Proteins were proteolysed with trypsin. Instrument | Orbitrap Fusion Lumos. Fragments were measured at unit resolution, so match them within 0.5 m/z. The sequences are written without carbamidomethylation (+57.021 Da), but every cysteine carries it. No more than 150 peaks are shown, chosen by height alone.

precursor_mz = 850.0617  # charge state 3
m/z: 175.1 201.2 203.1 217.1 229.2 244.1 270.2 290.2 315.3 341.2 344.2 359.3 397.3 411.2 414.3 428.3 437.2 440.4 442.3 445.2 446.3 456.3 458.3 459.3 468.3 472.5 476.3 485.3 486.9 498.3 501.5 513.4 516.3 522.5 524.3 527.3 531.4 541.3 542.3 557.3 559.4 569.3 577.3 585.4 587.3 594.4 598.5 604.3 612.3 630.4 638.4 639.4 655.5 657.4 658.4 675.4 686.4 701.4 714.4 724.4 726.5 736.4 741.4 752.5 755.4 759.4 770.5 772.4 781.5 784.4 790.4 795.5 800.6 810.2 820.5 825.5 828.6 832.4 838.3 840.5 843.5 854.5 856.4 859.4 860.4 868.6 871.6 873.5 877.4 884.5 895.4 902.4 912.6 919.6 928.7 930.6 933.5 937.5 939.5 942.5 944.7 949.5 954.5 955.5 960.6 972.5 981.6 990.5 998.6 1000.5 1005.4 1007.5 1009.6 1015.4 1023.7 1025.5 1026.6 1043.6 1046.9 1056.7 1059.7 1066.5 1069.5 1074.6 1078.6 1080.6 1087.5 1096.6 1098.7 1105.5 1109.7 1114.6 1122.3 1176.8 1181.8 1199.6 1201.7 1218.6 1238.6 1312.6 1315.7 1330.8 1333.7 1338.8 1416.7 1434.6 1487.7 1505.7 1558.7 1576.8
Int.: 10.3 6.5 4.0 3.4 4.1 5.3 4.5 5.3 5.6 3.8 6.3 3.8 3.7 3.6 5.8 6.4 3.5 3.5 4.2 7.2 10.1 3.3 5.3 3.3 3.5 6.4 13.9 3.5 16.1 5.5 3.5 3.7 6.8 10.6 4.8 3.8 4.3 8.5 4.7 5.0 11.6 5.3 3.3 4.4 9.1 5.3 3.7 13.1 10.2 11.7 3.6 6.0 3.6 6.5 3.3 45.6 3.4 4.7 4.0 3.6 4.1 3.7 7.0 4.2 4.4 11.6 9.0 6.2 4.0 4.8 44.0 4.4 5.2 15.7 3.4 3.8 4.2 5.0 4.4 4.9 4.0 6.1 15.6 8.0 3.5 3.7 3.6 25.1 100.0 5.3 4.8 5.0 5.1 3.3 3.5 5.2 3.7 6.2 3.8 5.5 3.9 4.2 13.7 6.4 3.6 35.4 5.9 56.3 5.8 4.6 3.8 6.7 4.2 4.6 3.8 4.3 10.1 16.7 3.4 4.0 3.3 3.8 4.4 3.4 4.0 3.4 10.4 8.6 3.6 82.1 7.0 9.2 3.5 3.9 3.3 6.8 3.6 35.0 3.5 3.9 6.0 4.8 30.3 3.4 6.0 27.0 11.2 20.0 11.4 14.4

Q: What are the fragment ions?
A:
- 877.4: y(7)
- 1105.5: y(9)
- 990.5: y(8)
- 675.4: y(5)
- 790.4: y(6)
- 972.5: b(9)
- 1218.6: y(10)
- 1333.7: y(11)
- 1434.6: y(12)
- 873.5: b(8)
- 1505.7: y(13)
- 1043.6: b(10)
- 486.9: b(9)(2+) or y(8)-H2O(2+)
- 856.4: b(8)-NH3
- 1576.8: y(14)
- 476.3: y(3)
- 954.5: b(9)-H2O
- 604.3: y(4)
- 630.4: b(6)
- 759.4: b(7)
- 559.4: b(5)
- 1558.7: b(15)
- 1487.7: y(13)-H2O
- 522.5: b(10)(2+)
- 1087.5: y(9)-H2O
- 175.1: y(1)
- 612.3: b(6)-H2O
- 1026.6: b(10)-NH3
- 446.3: b(4)
- 1114.6: b(11)
- 587.3: y(4)-NH3
- 1096.6: b(11)-H2O
- 541.3: b(5)-H2O
- 859.4: y(7)-H2O
- 741.4: b(7)-H2O
- 428.3: b(4)-H2O
- 772.4: y(6)-H2O
- 458.3: y(3)-H2O
- 1025.5: b(10)-H2O
- 203.1: b(2)

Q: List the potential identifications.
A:
  TTDQLAENVAATDLDLSDAQWDR	confident, 99%

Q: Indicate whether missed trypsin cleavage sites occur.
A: None present.